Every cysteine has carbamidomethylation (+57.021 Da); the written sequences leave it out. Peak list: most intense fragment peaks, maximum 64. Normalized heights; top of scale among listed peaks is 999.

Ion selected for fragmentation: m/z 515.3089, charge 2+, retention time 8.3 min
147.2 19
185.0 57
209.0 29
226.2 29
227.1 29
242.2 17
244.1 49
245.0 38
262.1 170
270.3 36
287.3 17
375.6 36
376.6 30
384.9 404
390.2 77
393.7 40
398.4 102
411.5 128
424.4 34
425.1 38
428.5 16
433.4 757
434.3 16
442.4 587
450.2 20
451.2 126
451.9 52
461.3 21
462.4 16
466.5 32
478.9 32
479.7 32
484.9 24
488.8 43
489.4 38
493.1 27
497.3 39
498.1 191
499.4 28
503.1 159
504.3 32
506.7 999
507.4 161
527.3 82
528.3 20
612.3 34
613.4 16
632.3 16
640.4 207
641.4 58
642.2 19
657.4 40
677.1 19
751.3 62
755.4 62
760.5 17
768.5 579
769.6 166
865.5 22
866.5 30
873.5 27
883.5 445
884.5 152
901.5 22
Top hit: RLKELKDQ (confidence 98%)
Elemental formula: C44H80N14O14
Theoretical neutral mass: 1028.5978 Da
Precursor mass error: +5.2 ppm
Explained intensity: 64%
Bonds covered: 7 of 7
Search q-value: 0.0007
Order not shown by the fragments: none
Assignments: 242.2 [a2]; 244.1 [y2-18]; 262.1 [y2]; 270.3 [b2]; 384.9 [b6^2]; 390.2 [y3]; 398.4 [b3]; 442.4 [b7^2]; 503.1 [y4]; 504.3 [y4 iso1]; 506.7 [p-18^2]; 527.3 [b4]; 528.3 [b4 iso1]; 640.4 [b5]; 641.4 [b5 iso1]; 768.5 [b6]; 769.6 [b6 iso1]; 865.5 [b7-18]; 866.5 [b7-17]; 873.5 [y7]; 883.5 [b7]; 884.5 [b7 iso1]

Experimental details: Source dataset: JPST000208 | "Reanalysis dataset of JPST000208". The sample was taken from Homo sapiens. Proteolytic enzyme: trypsin. Source instrument: LTQ Orbitrap Velos. Fragments were measured at unit resolution, so match them within 0.5 m/z.